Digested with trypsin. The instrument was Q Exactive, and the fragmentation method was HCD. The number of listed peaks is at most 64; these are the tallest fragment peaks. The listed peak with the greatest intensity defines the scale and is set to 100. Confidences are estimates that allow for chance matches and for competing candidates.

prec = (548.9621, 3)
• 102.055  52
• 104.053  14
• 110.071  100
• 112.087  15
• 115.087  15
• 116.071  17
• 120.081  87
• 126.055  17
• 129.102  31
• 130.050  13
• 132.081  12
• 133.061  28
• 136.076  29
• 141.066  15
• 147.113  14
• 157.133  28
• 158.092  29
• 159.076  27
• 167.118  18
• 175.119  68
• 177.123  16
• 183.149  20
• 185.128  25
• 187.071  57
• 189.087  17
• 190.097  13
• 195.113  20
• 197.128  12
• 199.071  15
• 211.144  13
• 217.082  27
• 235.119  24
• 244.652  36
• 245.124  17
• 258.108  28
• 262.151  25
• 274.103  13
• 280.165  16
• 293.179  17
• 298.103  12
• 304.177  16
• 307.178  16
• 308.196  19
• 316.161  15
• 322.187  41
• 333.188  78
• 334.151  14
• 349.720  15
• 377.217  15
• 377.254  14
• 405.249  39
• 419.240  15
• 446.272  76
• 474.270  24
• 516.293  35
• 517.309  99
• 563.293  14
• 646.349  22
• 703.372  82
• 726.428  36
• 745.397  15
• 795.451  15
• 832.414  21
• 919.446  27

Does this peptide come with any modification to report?
No, none to report.

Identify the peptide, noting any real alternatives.
LAHPPPLSEGEALASR
Estimated confidence: 0.99

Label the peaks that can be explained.
110.071 H immonium | 517.309 y5 | 703.372 y7 | 333.188 y3 | 446.272 y4 | 175.119 y1 | 187.071 int. EG | 102.055 E immonium | 322.187 b3 | 405.249 int. PPPL | 726.428 b7 | 516.293 b5 | 158.092 y1-17 | 258.108 int. GEA | 157.133 a2 | 919.446 y9 | 217.082 int. SE | 159.076 int. AS | 185.128 b2 | 262.151 y2 | 235.119 int. HP | 646.349 y6 | 832.414 y8 | 195.113 int. PP | 183.149 int. PL-28 | 308.196 int. PPL | 167.118 b2-18 | 189.087 int. SE-28 | 245.124 y2-17 | 304.177 b3-18 | 307.178 b6^2+ | 199.071 int. SE-18 | 419.240 b4 | 795.451 b8-18 | 112.087 R-17 immonium | 316.161 y3-17 | 141.066 int. AS-18 | 211.144 int. PL | 274.103 int. SEG

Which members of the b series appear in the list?
b2, b3, b4, b5, b6 and b7.

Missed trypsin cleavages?
No missed sites.